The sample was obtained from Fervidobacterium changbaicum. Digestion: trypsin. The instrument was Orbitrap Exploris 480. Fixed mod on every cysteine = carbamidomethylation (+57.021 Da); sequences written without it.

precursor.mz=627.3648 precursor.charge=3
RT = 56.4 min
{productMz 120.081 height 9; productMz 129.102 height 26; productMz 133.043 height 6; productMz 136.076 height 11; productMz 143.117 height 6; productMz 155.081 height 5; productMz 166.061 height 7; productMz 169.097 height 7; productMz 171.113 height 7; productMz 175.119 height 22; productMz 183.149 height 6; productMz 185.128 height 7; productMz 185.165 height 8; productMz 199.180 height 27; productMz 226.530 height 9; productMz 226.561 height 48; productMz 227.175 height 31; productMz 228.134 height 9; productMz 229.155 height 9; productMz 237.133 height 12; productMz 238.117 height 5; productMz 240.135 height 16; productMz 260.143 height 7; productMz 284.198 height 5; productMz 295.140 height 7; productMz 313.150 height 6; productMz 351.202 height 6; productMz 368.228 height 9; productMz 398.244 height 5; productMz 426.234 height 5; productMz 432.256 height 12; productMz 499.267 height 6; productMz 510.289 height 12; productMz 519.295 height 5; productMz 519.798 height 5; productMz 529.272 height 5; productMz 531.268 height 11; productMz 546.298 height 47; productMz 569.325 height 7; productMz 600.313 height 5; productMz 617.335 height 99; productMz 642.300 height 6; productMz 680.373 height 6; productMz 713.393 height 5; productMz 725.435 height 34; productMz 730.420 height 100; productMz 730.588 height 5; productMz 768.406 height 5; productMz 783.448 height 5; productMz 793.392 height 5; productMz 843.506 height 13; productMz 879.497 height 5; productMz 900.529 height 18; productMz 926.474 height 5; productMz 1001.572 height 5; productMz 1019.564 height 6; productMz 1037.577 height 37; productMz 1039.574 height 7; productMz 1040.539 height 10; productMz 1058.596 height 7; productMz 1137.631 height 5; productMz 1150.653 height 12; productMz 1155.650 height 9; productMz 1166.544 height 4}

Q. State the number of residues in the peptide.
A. Peptide length = 19 residues.

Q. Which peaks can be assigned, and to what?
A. 175.119 y1 +R, 432.256 y4 +GTV, 546.298 y5 +N, 617.335 y6 +A, 730.420 y7 +I, 843.506 y8 +I, 900.529 y9 +G, 1001.572 y10 +T, 1058.596 y11 +G, 1155.650 y12 +P, 227.175 b2 +IL, 725.435 b7, 1037.577 b11, 519.295 b11++, 529.272 y5-NH3, 600.313 y6-NH3, 713.393 y7-NH3, 1137.631 y12-H2O, 569.325 y12-H2O++, 1019.564 b11-H2O, 510.289 b11-H2O++, 199.180 a2, 143.117 int. GI-CO, 155.081 int. PG, 169.097 int. PA, 171.113 int. GI, 185.128 int. IA, 240.135 int. PAA, 260.143 int. MK, 284.198 int. GII, 313.150 int. PGTG, 368.228 int. KPAA, 426.234 int. PGTGI, 519.798 b11++ M+1

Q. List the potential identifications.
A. ILMKPAAPGTGIIANGTVR (99%)

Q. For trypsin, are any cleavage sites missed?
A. The peptide contains none.

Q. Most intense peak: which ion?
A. The ion observed at m/z 730.420 is y7. It represents the last 7 residues (IANGTVR), charge 1+.

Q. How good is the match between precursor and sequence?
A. The m/z calculates to 627.3644, so the error is +0.7 ppm.

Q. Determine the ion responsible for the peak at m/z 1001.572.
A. The signal at m/z 1001.572 is annotated y10: the last 10 residues (TGIIANGTVR), charge 1+.